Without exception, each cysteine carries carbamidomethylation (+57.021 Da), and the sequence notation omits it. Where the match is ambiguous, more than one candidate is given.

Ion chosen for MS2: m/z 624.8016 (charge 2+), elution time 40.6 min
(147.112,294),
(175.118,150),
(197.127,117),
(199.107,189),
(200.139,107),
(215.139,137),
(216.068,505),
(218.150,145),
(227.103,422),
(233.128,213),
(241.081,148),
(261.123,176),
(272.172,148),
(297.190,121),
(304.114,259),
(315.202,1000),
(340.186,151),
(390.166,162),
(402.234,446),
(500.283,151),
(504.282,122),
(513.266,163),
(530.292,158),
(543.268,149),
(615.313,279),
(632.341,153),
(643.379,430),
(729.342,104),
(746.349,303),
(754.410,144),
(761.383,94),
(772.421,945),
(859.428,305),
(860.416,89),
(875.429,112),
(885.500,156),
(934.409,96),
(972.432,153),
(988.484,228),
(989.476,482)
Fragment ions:
147.11 → y1 +K
218.15 → y2 +A
315.20 → y3 +P
500.28 → y5 +AN
615.31 → y6 +N[+0.9840]
746.35 → y7 +M
859.43 → y8 +I
988.48 → y9 +E
543.27 → y10++ +P
261.12 → b2 +YP
390.17 → b3 +E
934.41 → b8
200.14 → y2-H2O
297.19 → y3-H2O
233.13 → a2
340.19 → internal-PEI
Match: YPEIMN[+0.9840]ANPAK [good]; or YPEIMNAN[+0.9840]PAK [speculative]
The fragments leave the site open.
Molecular formula: C55H85N13O18S
Precursor mass error: +2.4 ppm
Explained intensity: 40%
From protein: Secretogranin-2 (SCG2, P20616)
Residues: 511-521
Neutral mass: 1247.589 Da
Order taken from the database: A7-N8

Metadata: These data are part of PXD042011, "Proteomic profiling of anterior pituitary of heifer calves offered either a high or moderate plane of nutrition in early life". The sample originates from Bos taurus. Sample conditions: material: anterior pituitary; time: 21 weeks of age. Protease used: trypsin. Tandem mass spectra were obtained on Q Exactive HF by means of HCD fragmentation.